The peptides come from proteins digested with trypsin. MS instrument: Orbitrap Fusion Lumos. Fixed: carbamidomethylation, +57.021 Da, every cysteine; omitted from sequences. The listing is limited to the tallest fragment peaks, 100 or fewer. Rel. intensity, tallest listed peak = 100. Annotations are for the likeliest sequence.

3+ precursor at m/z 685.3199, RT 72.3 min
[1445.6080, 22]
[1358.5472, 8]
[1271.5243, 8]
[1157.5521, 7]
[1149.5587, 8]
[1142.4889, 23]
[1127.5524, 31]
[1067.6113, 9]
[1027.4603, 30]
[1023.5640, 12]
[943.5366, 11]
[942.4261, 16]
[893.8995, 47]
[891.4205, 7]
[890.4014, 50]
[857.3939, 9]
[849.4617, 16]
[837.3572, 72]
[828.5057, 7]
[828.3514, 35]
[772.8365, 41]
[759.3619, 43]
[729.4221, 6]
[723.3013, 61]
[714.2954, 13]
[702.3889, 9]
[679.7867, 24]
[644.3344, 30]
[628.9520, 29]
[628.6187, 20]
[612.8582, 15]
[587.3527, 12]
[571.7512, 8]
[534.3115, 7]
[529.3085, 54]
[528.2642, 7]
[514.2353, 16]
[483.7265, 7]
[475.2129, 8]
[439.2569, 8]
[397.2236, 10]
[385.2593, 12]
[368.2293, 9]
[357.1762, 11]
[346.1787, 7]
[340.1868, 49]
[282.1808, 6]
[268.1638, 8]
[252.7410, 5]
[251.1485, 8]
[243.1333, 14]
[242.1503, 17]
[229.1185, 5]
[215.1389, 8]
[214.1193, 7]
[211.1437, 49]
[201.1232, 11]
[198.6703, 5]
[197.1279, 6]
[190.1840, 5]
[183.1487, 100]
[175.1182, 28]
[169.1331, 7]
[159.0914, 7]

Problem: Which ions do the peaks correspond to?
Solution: y1 (175.1182), int LP-CO (183.1487), int EV-CO (201.1232), int LP (211.1437), int LE-CO (215.1389), int EV (229.1185), int LE (243.1333), b3 (268.1638), int PLE (340.1868), y3-NH3 (368.2293), y3 (385.2593), int PLEV (439.2569), y9^2 (514.2353), y5 (529.3085), y10^2 (571.7512), y17^3 (628.6187), y17^3 iso1 (628.9520), y6 (644.3344), y12^2 (679.7867), y13-H2O^2 (714.2954), y13^2 (723.3013), y7 (759.3619), y14^2 (772.8365), y15-H2O^2 (828.3514), y15^2 (837.3572), y8 (890.4014), y16^2 (893.8995), y17^2 (942.4261), y9 (1027.4603), y10 (1142.4889), y11 (1271.5243), y12 (1358.5472), y13 (1445.6080)

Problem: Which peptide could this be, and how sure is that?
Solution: GLPLEVSSEDHMDDGSPIR
Reliability: very strong, 99%